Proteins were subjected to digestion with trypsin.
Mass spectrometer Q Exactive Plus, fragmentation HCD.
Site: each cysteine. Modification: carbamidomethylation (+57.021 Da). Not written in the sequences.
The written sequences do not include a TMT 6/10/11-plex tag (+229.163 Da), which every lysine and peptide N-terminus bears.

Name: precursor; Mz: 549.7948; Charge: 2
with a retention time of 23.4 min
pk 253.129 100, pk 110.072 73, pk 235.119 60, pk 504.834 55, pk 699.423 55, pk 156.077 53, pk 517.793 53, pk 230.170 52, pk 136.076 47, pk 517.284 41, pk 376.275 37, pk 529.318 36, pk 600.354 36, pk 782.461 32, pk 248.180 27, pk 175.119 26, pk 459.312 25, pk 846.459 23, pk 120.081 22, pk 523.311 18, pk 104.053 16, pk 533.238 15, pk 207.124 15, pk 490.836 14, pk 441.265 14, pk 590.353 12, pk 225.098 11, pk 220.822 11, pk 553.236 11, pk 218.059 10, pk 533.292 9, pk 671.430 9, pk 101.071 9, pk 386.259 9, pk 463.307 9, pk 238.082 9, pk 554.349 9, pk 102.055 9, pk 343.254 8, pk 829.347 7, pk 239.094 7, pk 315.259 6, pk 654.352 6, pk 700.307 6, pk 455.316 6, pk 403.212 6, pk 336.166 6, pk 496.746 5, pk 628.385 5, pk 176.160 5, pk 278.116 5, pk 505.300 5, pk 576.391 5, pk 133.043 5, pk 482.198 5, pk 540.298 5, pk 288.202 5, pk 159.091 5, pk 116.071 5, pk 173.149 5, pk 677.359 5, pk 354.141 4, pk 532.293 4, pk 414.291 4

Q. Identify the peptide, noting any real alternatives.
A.
  LADAVM[+15.9949]PH (99%)

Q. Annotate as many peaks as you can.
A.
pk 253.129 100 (y2), pk 110.072 73 (imm(H)), pk 235.119 60 (y2-H2O), pk 504.834 55 (n/a), pk 699.423 55 (b5), pk 156.077 53 (y1), pk 517.793 53 (precursor-CH4SO²⁺), pk 230.170 52 (intact tag), pk 136.076 47 (n/a), pk 517.284 41 (n/a), pk 376.275 37 (n/a), pk 529.318 36 (b3), pk 600.354 36 (b4), pk 782.461 32 (b6-CH4SO), pk 248.180 27 (n/a), pk 175.119 26 (n/a), pk 459.312 25 (n/a), pk 846.459 23 (b6), pk 120.081 22 (n/a), pk 523.311 18 (n/a), pk 104.053 16 (imm(M)), pk 533.238 15 (n/a), pk 207.124 15 (n/a), pk 490.836 14 (n/a), pk 441.265 14 (n/a), pk 590.353 12 (n/a), pk 225.098 11 (n/a), pk 220.822 11 (n/a), pk 553.236 11 (n/a), pk 218.059 10 (n/a), pk 533.292 9 (n/a), pk 671.430 9 (a5), pk 101.071 9 (n/a), pk 386.259 9 (n/a), pk 463.307 9 (n/a), pk 238.082 9 (n/a), pk 554.349 9 (n/a), pk 102.055 9 (n/a), pk 343.254 8 (b1), pk 829.347 7 (n/a), pk 239.094 7 (n/a), pk 315.259 6 (a1), pk 654.352 6 (n/a), pk 700.307 6 (n/a), pk 455.316 6 (n/a), pk 403.212 6 (n/a), pk 336.166 6 (y3-CH4SO), pk 496.746 5 (n/a), pk 628.385 5 (n/a), pk 176.160 5 (n/a), pk 278.116 5 (n/a), pk 505.300 5 (n/a), pk 576.391 5 (n/a), pk 133.043 5 (n/a), pk 482.198 5 (n/a), pk 540.298 5 (n/a), pk 288.202 5 (n/a), pk 159.091 5 (n/a), pk 116.071 5 (n/a), pk 173.149 5 (n/a), pk 677.359 5 (n/a), pk 354.141 4 (n/a), pk 532.293 4 (n/a), pk 414.291 4 (b2)

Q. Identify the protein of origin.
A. Lon protease (lon, A0ABX6NC79), residues 177 to 184.

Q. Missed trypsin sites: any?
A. None.

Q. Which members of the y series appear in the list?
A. y1 and y2.

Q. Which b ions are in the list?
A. b1, b2, b3, b4, b5 and b6.